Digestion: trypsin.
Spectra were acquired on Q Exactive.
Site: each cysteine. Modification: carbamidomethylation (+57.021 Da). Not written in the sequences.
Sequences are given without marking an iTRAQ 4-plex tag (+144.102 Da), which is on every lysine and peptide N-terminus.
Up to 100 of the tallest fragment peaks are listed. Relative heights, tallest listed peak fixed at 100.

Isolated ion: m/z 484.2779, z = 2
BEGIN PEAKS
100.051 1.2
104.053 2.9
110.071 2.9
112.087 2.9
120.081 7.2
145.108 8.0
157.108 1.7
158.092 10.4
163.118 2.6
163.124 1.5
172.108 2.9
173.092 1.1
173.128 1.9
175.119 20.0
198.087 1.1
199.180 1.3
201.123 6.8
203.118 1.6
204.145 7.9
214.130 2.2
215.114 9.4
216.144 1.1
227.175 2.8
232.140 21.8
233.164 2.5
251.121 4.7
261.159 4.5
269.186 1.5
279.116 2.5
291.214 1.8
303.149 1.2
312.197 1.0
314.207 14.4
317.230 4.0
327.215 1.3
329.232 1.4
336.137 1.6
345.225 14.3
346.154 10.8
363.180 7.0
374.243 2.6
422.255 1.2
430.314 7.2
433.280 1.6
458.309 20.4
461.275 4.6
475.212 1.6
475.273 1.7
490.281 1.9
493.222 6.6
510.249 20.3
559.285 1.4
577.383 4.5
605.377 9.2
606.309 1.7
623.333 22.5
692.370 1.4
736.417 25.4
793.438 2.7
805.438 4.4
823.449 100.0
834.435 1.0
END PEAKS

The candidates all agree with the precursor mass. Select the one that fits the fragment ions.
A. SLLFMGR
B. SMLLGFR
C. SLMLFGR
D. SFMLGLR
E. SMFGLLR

Answer: A
The b and y ions that match come to 10 for A, 6 for B, 6 for C, 8 for D and 8 for E.

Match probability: 99%
Peaks accounted for: b5 736.417 | y5 623.333 | b1 232.140 | b3 458.309 | y4 510.249 | y1 175.119 | b2 345.225 | y3-NH3 346.154 | y1-NH3 158.092 | y2-NH3 215.114 | b4 605.377 | cleaved tag 145.108 | a1 204.145 | immonium F 120.081 | a3 430.314 | y3 363.180 | y4-NH3 493.222 | internal FM-CO 251.121 | internal LF 261.159 | a4 577.383 | a2 317.230 | immonium M 104.053 | immonium R-NH3 112.087 | internal LL 227.175 | b6 793.438 | internal LLF 374.243 | internal FM 279.116 | internal LF-CO 233.164 | y2-H2O 214.130 | y1-H2O 157.108 | y5-NH3 606.309 | precursor-H2O^2 475.273 | internal FMG 336.137 | b2-H2O 327.215 | internal LL-CO 199.180